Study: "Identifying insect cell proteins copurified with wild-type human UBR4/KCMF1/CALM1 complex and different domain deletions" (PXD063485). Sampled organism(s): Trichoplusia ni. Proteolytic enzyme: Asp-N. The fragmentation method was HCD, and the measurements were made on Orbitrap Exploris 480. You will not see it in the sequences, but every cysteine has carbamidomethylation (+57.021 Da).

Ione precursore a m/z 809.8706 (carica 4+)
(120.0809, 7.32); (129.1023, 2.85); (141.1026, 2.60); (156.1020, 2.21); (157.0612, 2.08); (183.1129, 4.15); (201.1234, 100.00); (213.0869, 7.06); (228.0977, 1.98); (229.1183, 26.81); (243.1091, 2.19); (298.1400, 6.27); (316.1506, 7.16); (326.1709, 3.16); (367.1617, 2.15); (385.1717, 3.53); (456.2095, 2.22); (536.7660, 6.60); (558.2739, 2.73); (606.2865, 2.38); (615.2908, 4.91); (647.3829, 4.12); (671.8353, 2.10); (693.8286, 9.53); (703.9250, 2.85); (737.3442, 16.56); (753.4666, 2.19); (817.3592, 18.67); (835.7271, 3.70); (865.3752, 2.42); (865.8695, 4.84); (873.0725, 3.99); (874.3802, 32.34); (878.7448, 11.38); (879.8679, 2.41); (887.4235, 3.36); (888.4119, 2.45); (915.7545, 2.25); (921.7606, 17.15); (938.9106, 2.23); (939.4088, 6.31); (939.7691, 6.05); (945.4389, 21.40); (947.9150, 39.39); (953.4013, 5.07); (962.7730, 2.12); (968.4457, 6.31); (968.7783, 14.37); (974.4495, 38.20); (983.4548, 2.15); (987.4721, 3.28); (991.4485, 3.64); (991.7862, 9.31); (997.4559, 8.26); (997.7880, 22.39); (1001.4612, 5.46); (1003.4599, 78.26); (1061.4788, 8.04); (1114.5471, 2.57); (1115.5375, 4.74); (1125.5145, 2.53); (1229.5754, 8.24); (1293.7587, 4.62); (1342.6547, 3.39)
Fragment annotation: immonium F 120.0809, a2 201.1234, b2 229.1183, y2 243.1091, b3-H2O 298.1400, b3 316.1506, b4-H2O 385.1717, b5-H2O 456.2095, y11^2+ 536.7660, b10^2+ 558.2739, b11-H2O^2+ 606.2865, b11^2+ 615.2908, b12^2+ 671.8353, y14^2+ 693.8286, y15^2+ 737.3442, y16^2+ 817.3592, y23^3+ 835.7271, y17-H2O^2+ 865.3752, y17-NH3^2+ 865.8695, y17^2+ 874.3802, y24^3+ 878.7448, b8 888.4119, y25^3+ 921.7606, y18-H2O^2+ 938.9106, y18-NH3^2+ 939.4088, y26^3+ 945.4389, y18^2+ 947.9150, y27^3+ 974.4495, b9 987.4721, y28^3+ 1003.4599, y20^2+ 1061.4788, b10 1115.5375, y21^2+ 1125.5145, b11 1229.5754, b12 1342.6547
Best match: DLSSAEERVQNIFNCSGQESSAGGRRASHS
Confidence: confident
Modified residues: only the fixed ones
Theoretical neutral mass: 3235.4661 Da
Mass error: -3.9 ppm
Cleavages seen: 17 of 29
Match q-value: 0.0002
Source protein: Regulatory protein zeste (LOC113498421, A0A7E5W0Y7)
Observed mass: 3235.453 Da
Stretches of unproven order: D1-L2, G17-E19, S20-S28, H29-S30